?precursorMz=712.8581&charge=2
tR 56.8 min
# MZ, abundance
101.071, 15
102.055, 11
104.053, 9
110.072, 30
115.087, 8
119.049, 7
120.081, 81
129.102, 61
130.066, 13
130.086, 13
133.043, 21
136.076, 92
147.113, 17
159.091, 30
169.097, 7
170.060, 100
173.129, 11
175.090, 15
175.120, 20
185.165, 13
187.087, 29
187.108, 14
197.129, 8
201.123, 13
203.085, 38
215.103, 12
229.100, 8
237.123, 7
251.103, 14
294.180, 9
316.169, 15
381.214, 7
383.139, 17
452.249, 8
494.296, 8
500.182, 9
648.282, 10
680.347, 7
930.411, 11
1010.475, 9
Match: MAIVDAASGDSLFK (fairly high)
PTMs: none; Elemental formula: C62H101N15O21S; Precursor error: -0.0 ppm; Intensity explained: 33%; Backbone bonds with an ion: 6 of 13; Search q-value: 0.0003; From protein: Carboxylesterase type B domain-containing protein (RRG08_056251, A0AAE1AWA0); Residues: 440-453; Organism: Elysia crispata; Order not shown by the fragments: M1-A2, D5-D10, S11-L12
Peak labels: immonium F 120.081, y1-H2O 129.102, b2 203.085, y1 147.113, b3 316.169, a2 175.090, y1-NH3 130.086, y10 1010.475, y2 294.180, immonium M 104.053, y4 494.296

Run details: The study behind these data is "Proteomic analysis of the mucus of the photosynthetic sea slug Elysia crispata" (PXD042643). Source organism: Elysia crispata. The study characterises the protein composition of mucus secreted by the photosynthetic sea slug Elysia crispata. Mucus was collected from laboratory-reared adults as three pooled samples (seven animals each) to assess sampling reproducibility and annotate mucus protein functions. The sample: material: mucus; time: adult. For digestion, trypsin was used. These are HCD spectra acquired on Q Exactive.